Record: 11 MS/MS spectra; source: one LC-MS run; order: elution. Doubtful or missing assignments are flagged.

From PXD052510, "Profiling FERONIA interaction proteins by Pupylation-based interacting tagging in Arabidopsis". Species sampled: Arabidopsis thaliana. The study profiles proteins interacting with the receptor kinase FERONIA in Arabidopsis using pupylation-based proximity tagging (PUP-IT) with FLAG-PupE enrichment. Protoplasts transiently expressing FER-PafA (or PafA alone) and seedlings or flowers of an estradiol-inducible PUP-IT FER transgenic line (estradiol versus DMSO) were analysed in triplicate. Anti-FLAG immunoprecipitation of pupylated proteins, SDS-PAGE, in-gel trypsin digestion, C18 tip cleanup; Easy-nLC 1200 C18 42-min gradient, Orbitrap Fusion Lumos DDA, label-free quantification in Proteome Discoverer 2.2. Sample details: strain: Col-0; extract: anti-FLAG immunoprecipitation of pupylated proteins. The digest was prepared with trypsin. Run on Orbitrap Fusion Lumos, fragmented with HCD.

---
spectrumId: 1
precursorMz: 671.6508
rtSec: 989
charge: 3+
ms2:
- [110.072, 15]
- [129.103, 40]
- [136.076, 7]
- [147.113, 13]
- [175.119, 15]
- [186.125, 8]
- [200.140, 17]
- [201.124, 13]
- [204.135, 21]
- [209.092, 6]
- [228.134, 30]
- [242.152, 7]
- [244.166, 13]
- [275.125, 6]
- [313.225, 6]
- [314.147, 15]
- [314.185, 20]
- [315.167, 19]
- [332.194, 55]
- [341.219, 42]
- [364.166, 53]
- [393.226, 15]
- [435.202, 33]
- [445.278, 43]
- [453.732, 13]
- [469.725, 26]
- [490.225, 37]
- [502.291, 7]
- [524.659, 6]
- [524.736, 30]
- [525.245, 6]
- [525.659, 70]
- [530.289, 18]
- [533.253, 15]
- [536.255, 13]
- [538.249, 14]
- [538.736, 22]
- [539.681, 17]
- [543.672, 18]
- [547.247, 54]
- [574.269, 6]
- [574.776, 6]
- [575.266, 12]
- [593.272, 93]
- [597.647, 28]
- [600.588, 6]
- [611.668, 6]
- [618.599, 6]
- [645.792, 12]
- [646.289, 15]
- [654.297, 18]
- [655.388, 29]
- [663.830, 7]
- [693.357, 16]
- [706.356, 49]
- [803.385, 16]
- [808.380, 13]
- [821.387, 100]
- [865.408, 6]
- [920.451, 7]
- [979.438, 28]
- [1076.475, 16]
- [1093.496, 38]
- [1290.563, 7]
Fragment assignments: y8 at 821.387, y6 at 593.272, b10(2+) at 547.247, y3 at 364.166, y7 at 706.356, a2 at 129.103, b10 at 1093.496, b9(2+) at 490.225, y4 at 435.202, b9 at 979.438, b10-17(2+) at 538.736, y2 at 204.135, b12(2+) at 654.297, b5 at 530.289, b6 at 693.357, b10-17 at 1076.475, y8-18 at 803.385, b12-17(2+) iso1 at 646.289, b4 at 393.226, imm. H at 110.072, b10-18(2+) at 538.249, y5 at 536.255, y1 at 147.113, b7 at 808.380, b12-17(2+) at 645.792, y6-18 at 575.266, y2-18 at 186.125, y9 at 920.451, imm. Y at 136.076, a5 at 502.291, b12-17 at 1290.563, y11(2+) at 574.776, b8 at 865.408, internal-HH at 275.125
Putative IDs:
* VGVHHYN(deam)GNNVDLGTAC(cam)GK (98%)

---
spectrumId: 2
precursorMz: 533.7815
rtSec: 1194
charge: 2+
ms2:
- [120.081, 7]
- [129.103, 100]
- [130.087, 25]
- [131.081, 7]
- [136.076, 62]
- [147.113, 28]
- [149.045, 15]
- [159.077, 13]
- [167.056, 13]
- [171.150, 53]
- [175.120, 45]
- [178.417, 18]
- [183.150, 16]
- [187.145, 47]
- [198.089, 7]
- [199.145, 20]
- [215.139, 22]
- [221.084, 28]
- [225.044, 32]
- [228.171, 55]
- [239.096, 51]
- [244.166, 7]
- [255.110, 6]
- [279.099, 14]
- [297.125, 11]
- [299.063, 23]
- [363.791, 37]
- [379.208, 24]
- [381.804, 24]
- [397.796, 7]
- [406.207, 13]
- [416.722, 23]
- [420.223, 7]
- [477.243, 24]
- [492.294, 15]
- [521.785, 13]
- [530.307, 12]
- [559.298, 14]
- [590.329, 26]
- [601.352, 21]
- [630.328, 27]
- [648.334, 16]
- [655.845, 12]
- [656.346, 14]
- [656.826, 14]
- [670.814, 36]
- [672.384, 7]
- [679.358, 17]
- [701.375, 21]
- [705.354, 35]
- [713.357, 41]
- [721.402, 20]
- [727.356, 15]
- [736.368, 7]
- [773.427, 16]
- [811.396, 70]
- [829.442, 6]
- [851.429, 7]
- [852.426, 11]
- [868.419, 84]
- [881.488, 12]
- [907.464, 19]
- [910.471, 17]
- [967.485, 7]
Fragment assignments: no ion series assigned
Putative IDs: no confident match

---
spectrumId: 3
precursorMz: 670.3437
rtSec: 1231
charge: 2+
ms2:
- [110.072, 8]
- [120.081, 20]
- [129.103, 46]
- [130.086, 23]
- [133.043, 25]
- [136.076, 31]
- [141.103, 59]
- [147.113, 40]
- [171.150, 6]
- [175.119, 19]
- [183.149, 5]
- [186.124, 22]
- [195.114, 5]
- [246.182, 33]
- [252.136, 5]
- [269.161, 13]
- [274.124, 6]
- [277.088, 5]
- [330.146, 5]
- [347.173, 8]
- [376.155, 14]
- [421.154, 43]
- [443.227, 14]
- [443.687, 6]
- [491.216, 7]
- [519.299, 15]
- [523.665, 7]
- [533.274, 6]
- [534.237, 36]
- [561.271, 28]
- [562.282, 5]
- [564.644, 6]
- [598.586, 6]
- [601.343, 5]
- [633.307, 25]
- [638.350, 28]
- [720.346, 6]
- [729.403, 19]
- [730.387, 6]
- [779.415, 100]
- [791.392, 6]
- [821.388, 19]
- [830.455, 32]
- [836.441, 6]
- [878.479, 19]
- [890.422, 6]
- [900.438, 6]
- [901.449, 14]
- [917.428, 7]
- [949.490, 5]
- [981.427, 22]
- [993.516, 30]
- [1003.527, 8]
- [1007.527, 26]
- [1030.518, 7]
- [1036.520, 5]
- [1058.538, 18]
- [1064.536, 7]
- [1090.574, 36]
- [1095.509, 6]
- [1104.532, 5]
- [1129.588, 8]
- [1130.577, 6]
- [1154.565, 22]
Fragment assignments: y6 at 779.415, y1-18 at 129.103, internal-PYC(cam) at 421.154, y1 at 147.113, internal-PYC(cam)I at 534.237, y2 at 246.182, imm. Y at 136.076, b4 at 561.271, y8 at 1007.527, internal-PYC(cam)IV at 633.307, imm. C(cam) at 133.043, y1-17 at 130.086, b7 at 981.427, y9 at 1154.565, y7 at 878.479, b6 at 821.388, y4 at 519.299, internal-M(ox)EV at 376.155, b2-64 at 269.161, b7(2+) at 491.216, b7-64 at 917.428, a4 at 533.274
Putative IDs:
* K(cam)M(ox)EVPYC(cam)IVK (65%)
* (cam)-KM(ox)EVPYC(cam)IVK (25%)
The doubt is over which residue is modified.

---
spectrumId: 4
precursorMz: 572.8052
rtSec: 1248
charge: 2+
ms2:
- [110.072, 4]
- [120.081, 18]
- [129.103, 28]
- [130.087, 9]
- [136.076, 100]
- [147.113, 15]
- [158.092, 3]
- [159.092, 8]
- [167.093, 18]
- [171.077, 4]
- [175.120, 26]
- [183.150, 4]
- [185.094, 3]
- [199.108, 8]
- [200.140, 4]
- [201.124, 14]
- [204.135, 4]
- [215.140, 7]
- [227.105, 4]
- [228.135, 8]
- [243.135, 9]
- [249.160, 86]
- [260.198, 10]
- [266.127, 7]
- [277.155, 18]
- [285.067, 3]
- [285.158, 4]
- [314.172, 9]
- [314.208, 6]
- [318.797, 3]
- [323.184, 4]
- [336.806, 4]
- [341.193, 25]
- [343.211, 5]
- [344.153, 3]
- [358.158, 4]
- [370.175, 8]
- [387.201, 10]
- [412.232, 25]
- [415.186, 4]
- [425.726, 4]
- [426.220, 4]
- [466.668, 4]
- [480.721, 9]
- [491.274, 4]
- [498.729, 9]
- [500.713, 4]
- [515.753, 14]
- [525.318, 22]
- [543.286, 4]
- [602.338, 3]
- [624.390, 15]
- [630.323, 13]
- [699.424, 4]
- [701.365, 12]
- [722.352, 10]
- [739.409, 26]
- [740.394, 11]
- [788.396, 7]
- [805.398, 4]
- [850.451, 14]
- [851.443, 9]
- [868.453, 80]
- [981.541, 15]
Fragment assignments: imm. Y at 136.076, a2 at 249.160, y7 at 868.453, y1-18 at 129.103, y6 at 739.409, y3 at 412.232, y2 at 341.193, y4 at 525.318, b2 at 277.155, y8 at 981.541, y5 at 624.390, y1 at 147.113, y7-18 at 850.451, y1-17 at 130.087, internal-LE at 243.135, internal-LE-28 at 215.140, internal-AH(cam) at 266.127, y7-17(2+) at 426.220, y8(2+) at 491.274, imm. H at 110.072, y2-18 at 323.184, y7-18(2+) at 425.726
Putative IDs:
* YLEDVIAH(cam)K (75%)
* something unlisted (25%)

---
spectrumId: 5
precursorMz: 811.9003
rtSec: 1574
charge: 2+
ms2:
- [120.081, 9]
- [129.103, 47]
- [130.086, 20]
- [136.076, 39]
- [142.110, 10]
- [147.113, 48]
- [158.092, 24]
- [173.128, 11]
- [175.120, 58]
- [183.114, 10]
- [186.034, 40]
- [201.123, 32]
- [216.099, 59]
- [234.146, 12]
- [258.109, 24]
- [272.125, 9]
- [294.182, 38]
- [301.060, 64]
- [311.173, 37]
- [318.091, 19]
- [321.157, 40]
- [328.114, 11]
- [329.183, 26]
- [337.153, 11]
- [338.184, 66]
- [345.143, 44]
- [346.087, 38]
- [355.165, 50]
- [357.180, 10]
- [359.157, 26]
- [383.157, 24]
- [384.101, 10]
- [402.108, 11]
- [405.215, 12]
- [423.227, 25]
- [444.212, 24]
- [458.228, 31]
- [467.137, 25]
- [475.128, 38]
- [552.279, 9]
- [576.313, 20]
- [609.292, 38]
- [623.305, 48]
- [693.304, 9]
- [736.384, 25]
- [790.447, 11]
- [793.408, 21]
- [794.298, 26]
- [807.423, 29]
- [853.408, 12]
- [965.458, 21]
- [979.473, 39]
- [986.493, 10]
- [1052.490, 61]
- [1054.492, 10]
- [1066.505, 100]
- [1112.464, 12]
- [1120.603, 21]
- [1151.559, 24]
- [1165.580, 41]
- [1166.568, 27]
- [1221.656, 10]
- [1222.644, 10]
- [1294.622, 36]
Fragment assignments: y10 at 1066.505, y5 at 623.305, y1 at 147.113, y1-18 at 129.103, internal-SQE at 345.143, y11 at 1165.580, y9 at 979.473, y2 at 294.182, b3-18 at 311.173, y12 at 1294.622, b2 at 201.123, b4 at 458.228, y7 at 807.423, b3 at 329.183, internal-VSGD at 359.157, y3 at 423.227, y6 at 736.384, internal-SQEV at 444.212, y1-17 at 130.086, y3-18 at 405.215, a2 at 173.128, b2-18 at 183.114, internal-QEV at 357.180, imm. F at 120.081
Putative IDs:
* ISQEVSGDALGE(me)EFK (45%)
* LSQEVSGDALGE(me)EFK (45%)
* something unlisted (10%)
These differ only by I and L, which have the same mass.

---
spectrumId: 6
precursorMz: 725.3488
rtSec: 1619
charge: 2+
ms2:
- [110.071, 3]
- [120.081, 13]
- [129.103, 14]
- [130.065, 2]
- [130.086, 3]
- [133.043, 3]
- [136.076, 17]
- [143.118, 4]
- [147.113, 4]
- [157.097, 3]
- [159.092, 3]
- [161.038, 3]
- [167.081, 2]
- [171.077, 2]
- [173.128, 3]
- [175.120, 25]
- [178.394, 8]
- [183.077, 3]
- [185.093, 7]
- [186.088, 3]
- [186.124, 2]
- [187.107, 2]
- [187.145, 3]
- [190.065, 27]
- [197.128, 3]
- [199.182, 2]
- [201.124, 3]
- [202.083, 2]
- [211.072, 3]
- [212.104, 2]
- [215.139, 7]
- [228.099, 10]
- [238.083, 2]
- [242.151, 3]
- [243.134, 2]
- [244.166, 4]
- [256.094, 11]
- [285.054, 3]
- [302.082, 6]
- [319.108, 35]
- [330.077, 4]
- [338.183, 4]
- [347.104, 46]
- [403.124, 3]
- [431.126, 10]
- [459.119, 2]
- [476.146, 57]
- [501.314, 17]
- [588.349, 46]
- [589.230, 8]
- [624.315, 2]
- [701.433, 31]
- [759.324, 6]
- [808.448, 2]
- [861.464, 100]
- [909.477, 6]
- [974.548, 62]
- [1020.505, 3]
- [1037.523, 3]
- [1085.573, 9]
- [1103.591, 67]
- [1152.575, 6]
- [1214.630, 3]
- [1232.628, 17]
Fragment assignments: y8 at 861.464, y10 at 1103.591, y9 at 974.548, b3 at 476.146, y6 at 588.349, b2 at 347.104, a2 at 319.108, y7 at 701.433, a1 at 190.065, y1 at 175.120, y5 at 501.314, y11 at 1232.628, y10-18 at 1085.573, b4 at 589.230, internal-EI-28 at 215.139, internal-LS-28 at 173.128, y11-18 at 1214.630, imm. C(cam) at 133.043, internal-LS at 201.124, internal-EI at 243.134, internal-SGG at 202.083
Putative IDs:
* (cam)-C(cam)EEIC(cam)LSGGLVR (70%)
* C(cam)E(cam)EIC(cam)LSGGLVR (5%)
* something unlisted (25%)
The doubt is over which residue is modified.

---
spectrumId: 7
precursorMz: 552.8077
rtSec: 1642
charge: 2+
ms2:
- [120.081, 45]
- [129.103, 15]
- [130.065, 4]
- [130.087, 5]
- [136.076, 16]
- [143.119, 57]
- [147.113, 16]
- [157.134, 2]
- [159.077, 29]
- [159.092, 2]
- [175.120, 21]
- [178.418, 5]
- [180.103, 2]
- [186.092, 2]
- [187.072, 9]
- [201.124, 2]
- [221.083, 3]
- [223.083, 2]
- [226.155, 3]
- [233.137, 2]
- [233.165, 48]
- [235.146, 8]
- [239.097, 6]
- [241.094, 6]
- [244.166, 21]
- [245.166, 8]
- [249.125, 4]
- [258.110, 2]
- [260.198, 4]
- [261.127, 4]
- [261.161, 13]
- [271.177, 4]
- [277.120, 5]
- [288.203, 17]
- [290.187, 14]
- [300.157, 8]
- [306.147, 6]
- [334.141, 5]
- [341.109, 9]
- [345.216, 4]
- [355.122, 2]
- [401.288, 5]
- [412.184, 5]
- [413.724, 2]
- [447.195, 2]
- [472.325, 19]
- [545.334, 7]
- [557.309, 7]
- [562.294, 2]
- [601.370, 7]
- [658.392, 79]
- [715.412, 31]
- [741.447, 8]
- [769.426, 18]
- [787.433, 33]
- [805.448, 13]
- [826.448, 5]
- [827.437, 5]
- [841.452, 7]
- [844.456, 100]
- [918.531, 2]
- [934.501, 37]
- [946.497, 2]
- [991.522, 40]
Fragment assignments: y7 at 844.456, y6 at 658.392, a2 at 233.165, imm. F at 120.081, y8 at 991.522, internal-GE-28 at 159.077, y1 at 175.120, y4 at 472.325, y2 at 288.203, b2 at 261.161, internal-GE at 187.072, y5 at 601.370, internal-FE(cam)-28 at 306.147, internal-FE(cam) at 334.141, y7-18 at 826.448, y3 at 401.288, y2-17 at 271.177, y7-18(2+) at 413.724, internal-GEA at 258.110
Putative IDs:
* IFE(cam)GEALLR (65%)
* IFEGE(cam)ALLR (5%)
* something unlisted (30%)
The doubt is over which residue is modified.

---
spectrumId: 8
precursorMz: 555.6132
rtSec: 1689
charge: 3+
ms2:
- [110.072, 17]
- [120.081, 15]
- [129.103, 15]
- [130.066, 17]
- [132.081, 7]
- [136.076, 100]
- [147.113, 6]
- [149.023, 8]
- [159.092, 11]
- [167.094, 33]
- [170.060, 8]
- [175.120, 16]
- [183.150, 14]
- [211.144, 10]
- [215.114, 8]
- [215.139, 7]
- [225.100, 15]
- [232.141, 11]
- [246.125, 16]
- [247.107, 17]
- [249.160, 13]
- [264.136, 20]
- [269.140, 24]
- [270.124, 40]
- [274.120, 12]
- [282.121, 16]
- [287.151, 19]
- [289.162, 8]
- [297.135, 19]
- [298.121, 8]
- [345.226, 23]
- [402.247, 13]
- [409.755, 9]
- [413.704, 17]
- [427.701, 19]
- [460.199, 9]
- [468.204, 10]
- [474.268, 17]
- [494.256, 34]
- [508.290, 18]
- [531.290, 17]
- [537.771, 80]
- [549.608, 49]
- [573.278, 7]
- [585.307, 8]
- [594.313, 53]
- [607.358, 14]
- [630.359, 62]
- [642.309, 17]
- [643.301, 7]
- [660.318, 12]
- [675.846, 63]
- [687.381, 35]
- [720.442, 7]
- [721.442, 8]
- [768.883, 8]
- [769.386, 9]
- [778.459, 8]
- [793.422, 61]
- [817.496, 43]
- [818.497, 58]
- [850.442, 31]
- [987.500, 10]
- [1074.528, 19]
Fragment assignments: imm. Y at 136.076, y9(2+) at 537.771, y11(2+) at 675.846, y5 at 630.359, y10(2+) at 594.313, parent-18(3+) at 549.608, y6 at 687.381, y8(2+) at 494.256, y7 at 850.442, y3 at 345.226, b2-18 at 297.135, a2 at 287.151, y9 at 1074.528, y4 at 531.290, imm. H at 110.072, y1 at 175.120, internal-SH at 225.100, b5-18 at 660.318, imm. W at 159.092, y2 at 232.141, y8 at 987.500, b3-18 at 460.199, y12(2+) iso1 at 769.386, y2-17 at 215.114, b2-17 at 298.121, y12(2+) at 768.883, y10-18(2+) at 585.307, b4-18 at 573.278
Putative IDs:
* QWYLSHYGVE(cam)LGR (45%)
* QWYLSH(cam)YGVELGR (25%)
* something unlisted (30%)
The doubt is over which residue is modified.

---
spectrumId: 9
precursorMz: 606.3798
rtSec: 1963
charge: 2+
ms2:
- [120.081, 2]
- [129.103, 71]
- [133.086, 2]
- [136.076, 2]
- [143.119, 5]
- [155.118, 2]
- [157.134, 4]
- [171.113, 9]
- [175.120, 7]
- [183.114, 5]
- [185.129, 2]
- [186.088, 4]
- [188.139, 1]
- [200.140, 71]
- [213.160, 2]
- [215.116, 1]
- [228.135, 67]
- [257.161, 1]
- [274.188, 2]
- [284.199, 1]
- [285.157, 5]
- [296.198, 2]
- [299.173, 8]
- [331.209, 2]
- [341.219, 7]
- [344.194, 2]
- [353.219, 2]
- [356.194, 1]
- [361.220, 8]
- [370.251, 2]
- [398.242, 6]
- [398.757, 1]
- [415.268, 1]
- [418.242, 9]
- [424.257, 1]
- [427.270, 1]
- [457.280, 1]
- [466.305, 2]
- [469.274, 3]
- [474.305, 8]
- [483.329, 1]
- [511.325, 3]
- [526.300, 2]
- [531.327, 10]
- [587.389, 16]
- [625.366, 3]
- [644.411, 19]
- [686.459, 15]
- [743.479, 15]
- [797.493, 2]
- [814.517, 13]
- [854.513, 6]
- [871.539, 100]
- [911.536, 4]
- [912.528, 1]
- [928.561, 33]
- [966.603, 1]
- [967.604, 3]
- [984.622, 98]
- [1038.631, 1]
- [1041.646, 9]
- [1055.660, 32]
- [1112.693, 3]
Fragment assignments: y8 at 871.539, y9 at 984.622, a1 at 129.103, a2 at 200.140, b2 at 228.135, y10 at 1055.660, y5 at 587.389, y6 at 686.459, y7 at 814.517, internal-IG at 171.113, internal-IGQ at 299.173, y3 at 361.220, y4 at 474.305, y1 at 175.120, b3 at 341.219, b4 at 398.242, y8-17 at 854.513, internal-IG-28 at 143.119, internal-GQV at 285.157, internal-GQ at 186.088, internal-AI-28 at 157.134, y9-17 at 967.604, b6 at 625.366, y7-17 at 797.493, b5 at 526.300, y2 at 274.188, internal-VL at 213.160, y3-17 at 344.194, internal-AI at 185.129, y10-17 at 1038.631, y2-17 at 257.161, y7-18(2+) at 398.757, y8-18(2+) at 427.270, y4-17 at 457.280
Putative IDs:
* (cam)-VAIGQVLLSVR (70%)
* something unlisted (30%)

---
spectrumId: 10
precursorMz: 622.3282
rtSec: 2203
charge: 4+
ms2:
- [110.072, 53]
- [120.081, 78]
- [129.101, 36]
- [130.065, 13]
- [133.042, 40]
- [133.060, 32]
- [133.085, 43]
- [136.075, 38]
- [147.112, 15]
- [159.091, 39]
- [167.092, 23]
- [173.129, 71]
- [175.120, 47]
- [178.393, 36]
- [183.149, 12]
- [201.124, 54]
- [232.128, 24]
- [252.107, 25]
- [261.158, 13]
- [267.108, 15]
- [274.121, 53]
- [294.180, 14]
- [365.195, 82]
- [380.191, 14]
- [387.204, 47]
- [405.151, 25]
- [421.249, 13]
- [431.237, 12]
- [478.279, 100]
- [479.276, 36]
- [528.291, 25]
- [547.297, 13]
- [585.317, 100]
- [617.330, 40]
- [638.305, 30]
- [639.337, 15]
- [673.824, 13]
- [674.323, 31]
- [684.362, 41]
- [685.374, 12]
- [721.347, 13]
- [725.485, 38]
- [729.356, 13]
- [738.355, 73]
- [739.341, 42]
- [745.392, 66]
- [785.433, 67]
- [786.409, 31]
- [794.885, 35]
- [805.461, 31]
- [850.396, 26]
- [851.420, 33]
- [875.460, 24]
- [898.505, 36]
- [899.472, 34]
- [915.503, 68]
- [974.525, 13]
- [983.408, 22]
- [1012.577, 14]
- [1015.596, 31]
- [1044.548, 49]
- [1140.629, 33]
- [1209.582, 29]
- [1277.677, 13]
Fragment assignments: b4 at 478.279, y5 at 585.317, b3 at 365.195, imm. F at 120.081, b12(2+) at 738.355, internal-TV-28 at 173.129, y7 at 785.433, internal-TV at 201.124, internal-IC(cam) at 274.121, imm. H at 110.072, internal-IIC(cam) at 387.204, b6 at 739.341, imm. C(cam) at 133.042, y8 at 898.505, y1-18 at 129.101, b13(2+) at 794.885, b14(2+) at 851.420, y10 at 1140.629, b5 at 638.305, b10 at 1209.582, b7-18 at 850.396, y4 at 528.291, b2 at 252.107, a1 at 167.092, b8 at 983.408, internal-HE at 267.108, y1 at 147.112, y11(2+) at 639.337, y2 at 294.180, internal-IHE at 380.191, b12-18(2+) at 729.356, y11 at 1277.677, b11(2+) at 673.824, b6-18 at 721.347, y3 at 431.237
Putative IDs:
* H(cam)GIIC(cam)TEDLIHEILTVGPHFK (50%)
* (cam)-HGIIC(cam)TEDLIHEILTVGPHFK (20%)
* something unlisted (30%)
The doubt is over which residue is modified.

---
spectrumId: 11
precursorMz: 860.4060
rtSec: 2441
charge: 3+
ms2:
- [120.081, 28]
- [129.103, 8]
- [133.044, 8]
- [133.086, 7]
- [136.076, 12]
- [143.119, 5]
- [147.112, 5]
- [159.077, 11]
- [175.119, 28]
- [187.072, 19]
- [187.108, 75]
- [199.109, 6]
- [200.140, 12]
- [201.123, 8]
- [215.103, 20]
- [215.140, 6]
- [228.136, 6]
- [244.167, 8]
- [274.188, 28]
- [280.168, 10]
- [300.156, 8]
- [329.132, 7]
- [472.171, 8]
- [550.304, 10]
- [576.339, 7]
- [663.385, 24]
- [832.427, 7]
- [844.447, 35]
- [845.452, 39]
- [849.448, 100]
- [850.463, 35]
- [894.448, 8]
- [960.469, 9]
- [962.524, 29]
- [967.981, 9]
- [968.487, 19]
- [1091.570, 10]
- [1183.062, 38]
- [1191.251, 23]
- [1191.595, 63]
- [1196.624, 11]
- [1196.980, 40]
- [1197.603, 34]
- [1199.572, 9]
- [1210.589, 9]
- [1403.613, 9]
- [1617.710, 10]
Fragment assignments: y7 at 849.448, a2 at 187.108, y19(2+) at 1183.062, y8 at 962.524, imm. F at 120.081, y2 at 274.188, y1 at 175.119, y5 at 663.385, b2 at 215.103, internal-GE at 187.072, y15(2+) iso1 at 968.487, internal-GE-28 at 159.077, y4 at 550.304, y9 at 1091.570, b10 at 1199.572, y15(2+) at 967.981, imm. C(cam) at 133.044, internal-EIG at 300.156, y7-17 at 832.427
Putative IDs:
* DVGEEDLRD(cam)LC(cam)EEIGEIFEVR (45%)
* DVGEEDLRDLC(cam)E(cam)EIGEIFEVR (10%)
* DVGEED(cam)LRDLC(cam)EEIGEIFEVR (5%)
* DVGE(cam)EDLRDLC(cam)EEIGEIFEVR (5%)
* something unlisted (35%)
The doubt is over which residue is modified.